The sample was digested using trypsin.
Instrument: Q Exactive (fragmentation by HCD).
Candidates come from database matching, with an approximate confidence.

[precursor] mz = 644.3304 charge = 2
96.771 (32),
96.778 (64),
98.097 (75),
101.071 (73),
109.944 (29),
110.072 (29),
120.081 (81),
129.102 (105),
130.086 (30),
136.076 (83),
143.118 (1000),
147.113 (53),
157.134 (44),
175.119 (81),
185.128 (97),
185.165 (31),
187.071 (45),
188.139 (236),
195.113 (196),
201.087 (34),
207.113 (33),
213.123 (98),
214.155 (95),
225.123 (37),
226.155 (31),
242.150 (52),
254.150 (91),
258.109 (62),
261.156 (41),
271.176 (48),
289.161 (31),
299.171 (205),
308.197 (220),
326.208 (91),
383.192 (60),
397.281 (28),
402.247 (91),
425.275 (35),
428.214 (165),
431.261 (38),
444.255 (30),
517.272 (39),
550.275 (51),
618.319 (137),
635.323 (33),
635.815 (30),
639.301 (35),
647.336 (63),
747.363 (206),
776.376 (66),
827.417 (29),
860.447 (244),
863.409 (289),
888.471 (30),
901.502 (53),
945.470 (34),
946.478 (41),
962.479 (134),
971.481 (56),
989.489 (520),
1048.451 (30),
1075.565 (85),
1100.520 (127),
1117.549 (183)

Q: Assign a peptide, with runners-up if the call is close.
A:
1) (cam)-IQELETDLNR - fairly high, 85%

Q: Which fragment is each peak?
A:
m/z 101.071: Q immonium
m/z 143.118: a1
m/z 175.119: y1
m/z 258.109: QE internal
m/z 271.176: a2
m/z 289.161: y2
m/z 299.171: b2
m/z 402.247: y3
m/z 428.214: b3
m/z 517.272: y4
m/z 550.275: y9-H2O 2+
m/z 618.319: y5
m/z 635.323: precursor-H2O 2+
m/z 635.815: precursor-NH3 2+
m/z 747.363: y6
m/z 860.447: y7
m/z 971.481: y8-H2O
m/z 989.489: y8
m/z 1100.520: y9-NH3
m/z 1117.549: y9

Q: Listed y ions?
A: y1, y2, y3, y4, y5, y6, y7, y8 and y9.

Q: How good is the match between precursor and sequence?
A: The calculated m/z equals 644.3306; accordingly, the error equals -0.3 ppm.

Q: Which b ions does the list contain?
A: b2 and b3.

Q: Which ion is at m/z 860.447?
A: What appears at m/z 860.447 is y7, namely the last 7 residues (LETDLNR), charge 1+.